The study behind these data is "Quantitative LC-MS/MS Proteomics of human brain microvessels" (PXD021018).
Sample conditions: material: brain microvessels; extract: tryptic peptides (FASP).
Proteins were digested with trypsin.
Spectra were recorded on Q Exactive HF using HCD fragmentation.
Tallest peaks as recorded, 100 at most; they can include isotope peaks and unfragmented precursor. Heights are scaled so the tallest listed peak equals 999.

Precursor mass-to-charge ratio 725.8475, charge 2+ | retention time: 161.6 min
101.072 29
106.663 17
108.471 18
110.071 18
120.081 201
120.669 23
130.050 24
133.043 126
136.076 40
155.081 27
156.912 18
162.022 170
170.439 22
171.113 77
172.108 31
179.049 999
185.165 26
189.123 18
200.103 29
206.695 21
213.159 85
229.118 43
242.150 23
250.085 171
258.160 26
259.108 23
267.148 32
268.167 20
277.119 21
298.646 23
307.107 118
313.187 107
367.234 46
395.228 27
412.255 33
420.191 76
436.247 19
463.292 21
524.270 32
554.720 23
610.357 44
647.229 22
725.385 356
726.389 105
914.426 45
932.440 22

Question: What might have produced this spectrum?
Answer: {"QALVEFEDVLGAC[Carbamidomethyl]": 0.99}

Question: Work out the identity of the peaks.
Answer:
179.05  y1
120.08  Imm-F
250.09  y2
133.04  Imm-C(cam)
307.11  y3
313.19  b3
213.16  int LV
171.11  int LG
420.19  y4
914.43  b8-H2O
229.12  int VE
412.26  b4
524.27  b5-NH3
172.11  a2
200.10  b2
101.07  a1
395.23  b4-NH3
185.17  int LV-CO
259.11  int EF-H2O
242.15  int LGA
932.44  b8
277.12  int EF

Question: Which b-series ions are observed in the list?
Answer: b2, b3, b4 and b8.